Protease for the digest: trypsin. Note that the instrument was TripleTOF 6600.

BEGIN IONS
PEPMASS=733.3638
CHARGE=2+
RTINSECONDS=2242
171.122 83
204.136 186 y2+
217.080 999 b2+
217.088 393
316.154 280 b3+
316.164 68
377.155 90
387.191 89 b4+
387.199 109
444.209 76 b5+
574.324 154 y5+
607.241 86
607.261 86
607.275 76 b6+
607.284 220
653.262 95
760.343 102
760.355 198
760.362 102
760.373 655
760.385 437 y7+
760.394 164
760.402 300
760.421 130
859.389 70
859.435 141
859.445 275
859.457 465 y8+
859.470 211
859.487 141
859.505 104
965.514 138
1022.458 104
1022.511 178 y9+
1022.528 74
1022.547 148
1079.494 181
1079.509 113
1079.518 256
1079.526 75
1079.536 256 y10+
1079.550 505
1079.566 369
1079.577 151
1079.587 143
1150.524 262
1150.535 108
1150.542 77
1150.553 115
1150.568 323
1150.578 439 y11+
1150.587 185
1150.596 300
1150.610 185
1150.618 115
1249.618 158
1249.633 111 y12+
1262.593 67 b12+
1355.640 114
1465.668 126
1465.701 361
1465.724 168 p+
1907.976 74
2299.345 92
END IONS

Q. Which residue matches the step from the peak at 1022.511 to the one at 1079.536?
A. The gap equals 57.025 and corresponds to glycine (G), which has a residue mass of 57.021.

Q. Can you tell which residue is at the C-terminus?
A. Lysine, K.

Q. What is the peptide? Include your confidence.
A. SEVAGYVGEEQLGK
Estimated confidence: confident

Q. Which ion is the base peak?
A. Ion: b2+. m/z: 217.080. Corresponds to the first 2 residues (SE), charge 1+.

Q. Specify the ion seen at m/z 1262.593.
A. mz=1262.593; ion=b12+; description=the first 12 residues (SEVAGYVGEEQL), charge 1+

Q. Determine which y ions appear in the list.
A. y2, y5, y7, y8, y9, y10, y11 and y12.

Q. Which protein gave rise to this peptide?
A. Malate dehydrogenase (LOC107948725, A0A1U8NIG1), residues 76 to 89; it is shared, with other genes numbering 1.